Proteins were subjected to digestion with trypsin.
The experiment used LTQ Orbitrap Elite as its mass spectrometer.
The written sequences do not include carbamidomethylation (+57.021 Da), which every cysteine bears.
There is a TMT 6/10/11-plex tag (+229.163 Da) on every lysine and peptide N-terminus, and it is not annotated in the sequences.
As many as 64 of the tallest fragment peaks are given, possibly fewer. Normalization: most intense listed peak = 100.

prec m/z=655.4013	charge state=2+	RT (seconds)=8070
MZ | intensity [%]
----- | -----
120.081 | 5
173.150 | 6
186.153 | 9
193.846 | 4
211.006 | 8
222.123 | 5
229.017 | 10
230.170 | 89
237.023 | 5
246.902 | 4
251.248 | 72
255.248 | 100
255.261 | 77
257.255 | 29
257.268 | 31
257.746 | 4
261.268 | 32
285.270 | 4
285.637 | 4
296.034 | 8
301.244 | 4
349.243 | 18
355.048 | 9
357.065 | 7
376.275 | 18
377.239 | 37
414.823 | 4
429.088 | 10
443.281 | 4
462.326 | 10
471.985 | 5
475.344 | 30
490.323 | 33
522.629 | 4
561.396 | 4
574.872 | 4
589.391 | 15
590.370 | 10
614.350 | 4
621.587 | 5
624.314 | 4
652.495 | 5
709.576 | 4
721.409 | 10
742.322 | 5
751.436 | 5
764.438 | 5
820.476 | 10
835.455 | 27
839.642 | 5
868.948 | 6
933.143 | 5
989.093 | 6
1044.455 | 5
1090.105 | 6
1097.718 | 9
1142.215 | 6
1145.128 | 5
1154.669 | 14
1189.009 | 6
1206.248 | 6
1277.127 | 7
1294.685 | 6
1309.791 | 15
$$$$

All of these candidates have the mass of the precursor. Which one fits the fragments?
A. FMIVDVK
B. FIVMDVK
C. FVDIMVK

The peptide is FIVMDVK (B).

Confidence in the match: high
Fragment annotation:
376.275  y1+
475.344  y2+
590.370  y3+
721.409  y4+
820.476  y5+
377.239  b1+
490.323  b2+
589.391  b3+
835.455  b5+
349.243  a1+
462.326  a2+
561.396  a3+
1309.791  prec+
120.081  imm F
230.170  cleaved tag